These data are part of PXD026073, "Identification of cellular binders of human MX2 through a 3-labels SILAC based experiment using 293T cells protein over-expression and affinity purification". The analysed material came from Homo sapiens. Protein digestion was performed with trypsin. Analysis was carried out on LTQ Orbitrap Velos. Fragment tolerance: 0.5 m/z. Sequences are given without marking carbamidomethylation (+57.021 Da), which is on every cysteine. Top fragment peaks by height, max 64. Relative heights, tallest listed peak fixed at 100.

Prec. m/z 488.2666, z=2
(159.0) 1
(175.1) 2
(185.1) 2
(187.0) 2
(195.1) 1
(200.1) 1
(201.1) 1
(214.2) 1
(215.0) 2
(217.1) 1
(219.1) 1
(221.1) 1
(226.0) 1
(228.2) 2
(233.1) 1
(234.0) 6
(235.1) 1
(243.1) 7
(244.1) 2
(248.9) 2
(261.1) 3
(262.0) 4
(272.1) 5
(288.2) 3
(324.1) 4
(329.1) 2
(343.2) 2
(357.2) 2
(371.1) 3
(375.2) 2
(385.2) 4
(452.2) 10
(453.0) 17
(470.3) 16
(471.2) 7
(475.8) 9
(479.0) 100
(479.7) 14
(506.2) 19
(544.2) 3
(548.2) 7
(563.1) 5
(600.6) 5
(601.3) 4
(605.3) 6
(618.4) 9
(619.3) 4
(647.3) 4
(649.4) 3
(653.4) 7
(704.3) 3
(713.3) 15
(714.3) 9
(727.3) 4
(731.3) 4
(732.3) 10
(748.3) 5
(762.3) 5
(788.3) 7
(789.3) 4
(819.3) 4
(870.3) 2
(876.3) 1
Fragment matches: 272.1 (y2), 343.2 (y3), 506.2 (y4), 748.3 (y6), 357.2 (b3), 470.3 (b4), 704.3 (b6), 731.3 (y6-NH3), 452.2 (b4-H2O), 453.0 (b4-NH3), 329.1 (a3), 605.3 (a5), 479.0 (prec-H2O²⁺)
Possible peptides:
1. VQELYAPR | 0.99
Modifications: none
Monoisotopic mass: 974.5185 Da
Mass error: +0.1 ppm
Explained intensity: 49%
Bonds covered: 5 of 7